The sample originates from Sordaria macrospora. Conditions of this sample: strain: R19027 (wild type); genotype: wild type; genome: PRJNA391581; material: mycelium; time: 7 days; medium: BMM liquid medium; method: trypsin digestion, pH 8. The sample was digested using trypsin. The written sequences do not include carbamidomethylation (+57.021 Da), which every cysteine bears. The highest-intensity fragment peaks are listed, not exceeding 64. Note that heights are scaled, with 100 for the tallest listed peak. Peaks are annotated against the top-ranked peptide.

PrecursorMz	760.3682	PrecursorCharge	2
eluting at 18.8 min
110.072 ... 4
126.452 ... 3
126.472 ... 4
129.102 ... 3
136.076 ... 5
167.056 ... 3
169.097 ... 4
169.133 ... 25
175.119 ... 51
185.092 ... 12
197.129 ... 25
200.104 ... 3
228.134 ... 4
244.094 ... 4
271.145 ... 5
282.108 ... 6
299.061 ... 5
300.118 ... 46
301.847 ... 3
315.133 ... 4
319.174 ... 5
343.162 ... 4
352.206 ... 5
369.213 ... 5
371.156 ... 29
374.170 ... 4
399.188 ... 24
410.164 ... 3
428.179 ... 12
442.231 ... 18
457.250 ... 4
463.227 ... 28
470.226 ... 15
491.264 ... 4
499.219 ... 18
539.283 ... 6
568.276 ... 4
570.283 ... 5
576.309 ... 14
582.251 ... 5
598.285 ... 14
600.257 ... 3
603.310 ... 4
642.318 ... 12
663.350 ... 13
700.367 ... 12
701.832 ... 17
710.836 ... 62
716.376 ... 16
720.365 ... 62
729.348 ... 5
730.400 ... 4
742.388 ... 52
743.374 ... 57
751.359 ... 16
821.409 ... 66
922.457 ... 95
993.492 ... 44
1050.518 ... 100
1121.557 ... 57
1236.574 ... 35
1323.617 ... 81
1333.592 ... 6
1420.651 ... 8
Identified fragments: 169.133 is a2 | 175.119 is y1 | 185.092 is PS internal | 197.129 is b2 | 200.104 is AGA internal | 244.094 is DAG internal | 282.108 is PSD-H2O internal | 300.118 is PSD internal | 319.174 is y3 | 371.156 is PSDA internal | 399.188 is b4 | 428.179 is PSDAG internal | 442.231 is a5 | 463.227 is y5 | 470.226 is b5 | 499.219 is PSDAGA internal | 576.309 is y6 | 598.285 is b7 | 663.350 is y7 | 701.832 is y16-H2O 2+ | 710.836 is y16 2+ | 720.365 is y8 | 751.359 is p-H2O 2+ | 821.409 is y9 | 922.457 is y10 | 993.492 is y11 | 1050.518 is y12 | 1121.557 is y13 | 1236.574 is y14 | 1323.617 is y15 | 1420.651 is y16
Putative peptide: VPSDAGATTGSIGSSGR (99%)
Modified residues: none
Elemental formula: C60H102N20O26
Theoretical neutral mass: 1518.7274 Da
Mass error: -3.7 ppm
Explained intensity: 79%
Cleavages seen: 14 of 16
Order not fixed by the main ion series: G13-S14, S15-G16